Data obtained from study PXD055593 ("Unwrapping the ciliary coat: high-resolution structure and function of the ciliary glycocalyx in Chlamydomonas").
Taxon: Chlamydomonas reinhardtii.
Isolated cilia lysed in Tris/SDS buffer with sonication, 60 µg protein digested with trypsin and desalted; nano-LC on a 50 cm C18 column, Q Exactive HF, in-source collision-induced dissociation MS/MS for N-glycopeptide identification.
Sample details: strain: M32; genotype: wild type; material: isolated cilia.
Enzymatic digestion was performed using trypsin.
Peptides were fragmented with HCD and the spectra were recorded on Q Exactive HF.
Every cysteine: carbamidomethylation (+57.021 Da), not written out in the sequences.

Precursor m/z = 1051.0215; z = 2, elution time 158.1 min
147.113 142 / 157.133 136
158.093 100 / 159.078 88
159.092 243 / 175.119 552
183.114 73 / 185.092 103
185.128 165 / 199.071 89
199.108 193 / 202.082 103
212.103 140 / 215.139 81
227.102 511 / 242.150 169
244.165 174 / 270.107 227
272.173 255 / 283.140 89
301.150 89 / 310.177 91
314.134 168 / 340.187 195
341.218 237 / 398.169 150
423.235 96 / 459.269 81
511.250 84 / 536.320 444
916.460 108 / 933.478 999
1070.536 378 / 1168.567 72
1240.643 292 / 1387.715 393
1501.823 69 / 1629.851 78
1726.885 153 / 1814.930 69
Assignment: GTESPEIFGLHPNADITFR [very strong]
Monoisotopic mass: 2100.0276 Da
Intensity explained: 72%
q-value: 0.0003
Neutral mass: 2100.028 Da
Termini: one end was not made by the enzyme
Residues whose order the peaks leave open: G1-T2, E3-S4, E6-I7, G9-L10, P12-D15, T17-F18
Fragment matches: {"y1-NH3": 158.093, "b2": 159.078, "y1": 175.119, "SP internal": 185.092, "PE-CO internal": 199.108, "PN internal": 212.103, "IT internal": 215.139, "PE internal": 227.102, "b3-H2O": 270.107, "PNA internal": 283.140, "ESP internal": 314.134, "PEI internal": 340.187, "PNAD internal": 398.169, "y3": 423.235, "PNADI internal": 511.250, "y4": 536.320, "y8-NH3": 916.460, "y8": 933.478, "y9": 1070.536, "b11": 1168.567, "y11": 1240.643, "y12": 1387.715, "y14": 1629.851, "y15": 1726.885}